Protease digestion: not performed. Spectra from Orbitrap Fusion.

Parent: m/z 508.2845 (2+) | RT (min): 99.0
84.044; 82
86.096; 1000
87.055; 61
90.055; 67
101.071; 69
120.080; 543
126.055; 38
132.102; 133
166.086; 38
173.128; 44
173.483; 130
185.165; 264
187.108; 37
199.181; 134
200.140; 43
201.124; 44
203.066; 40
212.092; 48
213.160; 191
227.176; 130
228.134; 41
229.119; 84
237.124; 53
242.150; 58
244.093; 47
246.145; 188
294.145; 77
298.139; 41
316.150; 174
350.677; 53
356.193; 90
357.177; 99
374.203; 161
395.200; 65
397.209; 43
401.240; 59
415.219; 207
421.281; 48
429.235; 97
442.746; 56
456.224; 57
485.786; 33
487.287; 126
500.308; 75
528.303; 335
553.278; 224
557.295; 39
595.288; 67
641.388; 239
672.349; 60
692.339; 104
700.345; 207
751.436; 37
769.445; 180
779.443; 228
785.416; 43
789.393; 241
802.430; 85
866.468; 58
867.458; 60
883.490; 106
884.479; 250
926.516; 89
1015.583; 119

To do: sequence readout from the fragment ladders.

For the precursor at m/z 508.2845 in charge state 2+, the neutral mass is 1014.554 Da.

We read the y series from the C-terminus, starting from water plus a proton (19.018):
y1 90.055: +71.037 = A
y2 237.124: +147.069 = F
y3 294.145: +57.021 = G
y? 595.288: +301.143 = an unresolved gap
y? 692.339: +97.051 = P
y? 789.393: +97.054 = P
Gap from the last y ion to MH+: 226.17 = tentatively L/I + L/I

b ladder as read from the N-terminus, with a proton (1.007) as the base:
b2 227.176: +226.169 = tentatively L/I + L/I
b4 421.281: +194.105 = tentatively P + P
b? 779.443: +358.162 = an unresolved gap
b? 926.516: +147.073 = F
Step from the final b ion to the whole peptide (MH+ - H2O): 71.04 = A

Combined: [gap 226.169]PP[gap 301.143]GFA. These steps give only the mass of each gap.

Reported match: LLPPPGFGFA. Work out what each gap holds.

Gap 226.169 -> LL (226.168)
Gap 301.143 -> PGF (301.143)
The whole peptide comes to 1014.554 Da, against 1014.554 measured.

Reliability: high, 99%
Assignments:
90.055,y1
237.124,y2
294.145,y3
595.288,y6
692.339,y7
789.393,y8
227.176,b2
421.281,b4
779.443,b8
926.516,b9
199.181,a2
456.224,PPGFG internal
553.278,PPPGFG internal
86.096,imm L/I
120.080,imm F
Probably co-isolated: VLSDIIQNL (2+), giving y1 132.102, b2 213.160, y2 246.145, y3 374.203, b4 415.219, y4 487.287, b5 528.303, b6 641.388, b7 769.445, y7 802.430, b8 883.490